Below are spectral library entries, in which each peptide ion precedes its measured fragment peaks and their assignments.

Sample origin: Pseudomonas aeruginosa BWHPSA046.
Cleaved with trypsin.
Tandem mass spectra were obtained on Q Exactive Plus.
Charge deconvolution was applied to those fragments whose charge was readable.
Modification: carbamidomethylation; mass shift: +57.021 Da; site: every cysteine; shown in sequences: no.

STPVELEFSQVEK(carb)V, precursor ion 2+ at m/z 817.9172
• 116.071, 87
• 118.087, 211 [y1]
• 120.081, 87 [Imm-F]
• 127.087, 999
• 129.102, 144
• 130.065, 237
• 136.076, 180
• 161.092, 108 [a2]
• 169.134, 298
• 189.087, 119 [b2]
• 197.129, 285
• 216.097, 111
• 226.156, 86
• 229.118, 167
• 243.134, 92
• 266.113, 107
• 268.130, 169 [b3-H2O]
• 272.161, 829 [y2-NH3]
• 283.139, 182
• 284.124, 115
• 289.187, 401 [y2]
• 301.151, 114
• 315.167, 74 [internal SQV]
• 326.171, 584 [internal PVE]
• 357.215, 101 [a4]
• 383.193, 219
• 385.211, 95 [b4]
• 400.220, 201 [y3-H2O]
• 401.210, 90 [y3-NH3]
• 418.232, 135 [y3]
• 439.256, 318 [internal PVEL]
• 444.208, 139 [internal SQVE]
• 462.235, 81 [internal FSQV]
• 474.199, 76
• 478.230, 78
• 479.217, 111
• 496.241, 199 [b5-H2O]
• 514.249, 104 [b5]
• 568.299, 434 [internal PVELE]
• 573.274, 81
• 591.295, 293
• 598.286, 82
• 609.323, 209 [b6-H2O]
• 627.339, 132 [b6]
• 715.364, 346 [y6-NH3]
• 720.341, 116
• 721.353, 118
• 738.370, 230 [b7-H2O]
• 756.377, 146 [b7]
• 802.401, 106
• 833.403, 108
• 867.426, 126
• 885.440, 161 [b8-H2O]
• 903.446, 122 [b8]
• 912.443, 102
• 930.460, 354
• 1029.528, 476
• 1100.528, 126 [b10-H2O]
• 1118.532, 177 [b10]
• 1158.572, 250
• 1175.597, 125
• 1199.602, 75 [b11-H2O]
• 1217.609, 134 [b11]
• 1346.656, 94 [b12]
Probability: 0.90

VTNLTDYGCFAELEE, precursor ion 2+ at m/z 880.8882
• 127.087, 82
• 130.050, 157 [y1-H2O]
• 130.065, 44
• 136.076, 76 [Imm-Y]
• 148.060, 227 [y1]
• 159.092, 43
• 173.129, 60 [a2]
• 175.119, 74
• 183.113, 60 [b2-H2O]
• 197.128, 89 [internal LT-H2O]
• 200.139, 100 [internal NL-CO]
• 201.087, 138 [internal AE]
• 201.124, 59 [b2]
• 215.139, 344 [internal LT]
• 216.098, 72 [internal TN]
• 219.112, 48 [internal FA]
• 225.123, 51 [internal EL-H2O]
• 227.102, 88
• 228.135, 83 [internal NL]
• 241.081, 340
• 243.133, 430 [internal EL]
• 259.092, 999 [y2-H2O]
• 276.134, 50
• 277.102, 201 [y2]
• 297.156, 119 [b3-H2O]
• 311.172, 43 [internal TNL-H2O]
• 315.166, 218 [b3]
• 329.181, 98 [internal TNL]
• 348.156, 121 [internal FAE]
• 354.168, 50
• 362.172, 53
• 365.128, 73 [internal GCF]
• 372.178, 44 [y3-H2O]
• 390.188, 140 [y3]
• 400.253, 73 [a4]
• 412.216, 47
• 428.252, 63 [b4]
• 436.165, 74 [internal GCFA]
• 461.238, 85 [internal FAEL]
• 529.298, 85 [b5]
• 565.211, 66
• 626.315, 57 [b6-H2O]
• 644.324, 67 [b6]
• 728.275, 59
• 752.903, 44
• 776.407, 89
• 790.367, 75 [b7-NH3]
• 807.388, 89 [b7]
• 846.402, 43 [b8-H2O]
• 933.435, 72
• 954.374, 39 [y8]
• 960.528, 42
• 1003.532, 51
• 1006.430, 107 [b9-H2O]
• 1024.429, 169 [b9]
• 1025.449, 82
• 1088.584, 205
• 1171.505, 86 [b10]
• 1178.679, 43
• 1179.663, 39
• 1201.671, 85
• 1237.638, 59
• 1354.562, 79 [b12-NH3]
• 1371.600, 89 [b12]
Probability: 0.99

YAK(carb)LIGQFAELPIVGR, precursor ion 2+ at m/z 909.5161
• 127.087, 111
• 129.102, 44
• 130.065, 54
• 136.076, 77 [Imm-Y]
• 144.113, 18
• 159.092, 89
• 170.390, 15
• 175.120, 73 [y1]
• 177.103, 52
• 181.057, 14
• 200.139, 15
• 207.113, 15 [a2]
• 220.414, 14
• 232.141, 94 [y2]
• 235.108, 48 [b2]
• 252.134, 49
• 271.140, 27
• 288.205, 17
• 311.690, 15
• 320.123, 107
• 331.210, 28 [y3]
• 344.160, 38
• 351.603, 22
• 384.226, 35
• 389.183, 113 [b3-NH3]
• 398.274, 17 [internal K(carb)LI]
• 406.209, 455 [b3]
• 419.195, 256
• 474.271, 18
• 476.285, 25
• 491.300, 19 [a4]
• 502.270, 24 [b4-NH3]
• 518.261, 182
• 519.290, 136 [b4]
• 541.346, 298 [y5]
• 589.376, 20
• 601.225, 18
• 616.351, 16
• 617.330, 40
• 633.387, 17
• 654.428, 104 [y6]
• 669.290, 18
• 779.365, 23
• 783.475, 72 [y7]
• 789.370, 17
• 854.506, 167 [y8]
• 855.523, 47
• 878.432, 49
• 903.506, 88
• 906.421, 40
• 960.529, 105
• 964.511, 19
• 977.460, 83
• 994.492, 47
• 1001.580, 270 [y9]
• 1031.563, 65
• 1076.521, 24
• 1088.581, 300
• 1129.643, 137 [y10]
• 1186.658, 999 [y11]
• 1201.665, 164
• 1299.742, 642 [y12]
• 1399.781, 28
• 1412.827, 256 [y13]
Probability: 0.90